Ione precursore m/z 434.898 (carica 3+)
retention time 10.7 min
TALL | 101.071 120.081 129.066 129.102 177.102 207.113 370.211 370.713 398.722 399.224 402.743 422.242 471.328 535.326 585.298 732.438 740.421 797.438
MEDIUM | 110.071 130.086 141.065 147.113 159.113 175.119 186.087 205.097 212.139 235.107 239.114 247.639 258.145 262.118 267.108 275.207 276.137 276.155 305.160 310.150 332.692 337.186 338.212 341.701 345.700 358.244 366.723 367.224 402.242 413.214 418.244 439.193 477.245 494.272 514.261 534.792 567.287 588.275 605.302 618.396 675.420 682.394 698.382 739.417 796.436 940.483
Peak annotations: 101.071 is immonium Q | 110.071 is immonium H | 120.081 is immonium F | 129.102 is y1-H2O | 130.086 is y1-NH3 | 147.113 is y1 | 207.113 is y3++ | 235.107 is b2 | 258.145 is y2-H2O | 276.155 is y2 | 310.150 is ATH internal | 413.214 is y3 | 439.193 is ATHE internal | 477.245 is b4 | 514.261 is y4 | 534.792 is y9++ | 567.287 is y5-H2O | 585.298 is y5 | 588.275 is b5-NH3 | 605.302 is b5 | 698.382 is y6 | 940.483 is y8
Ranking:
1) SFKNQIATHEK - very strong, 99%
Theoretical neutral mass: 1301.6728 Da
Intensity explained: 36%
Organism: Homo sapiens
Neutral mass: 1301.672 Da
Looks chimeric with: AGGFLM(+15.99)KK (2+), giving 129.066 is b2 | 186.087 is b3 | 275.207 is y2 | 422.242 is y3 | 535.326 is y4 | 682.394 is y5 | 739.417 is y6 | 796.436 is y7

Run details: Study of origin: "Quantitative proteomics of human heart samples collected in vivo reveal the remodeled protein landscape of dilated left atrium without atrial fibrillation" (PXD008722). Species of origin: Homo sapiens. Sample conditions: material: right atrium biopsy; clinical group: mitral valve regurgitation; fraction: 1. enzyme=trypsin. Run on Q Exactive, fragmented with HCD.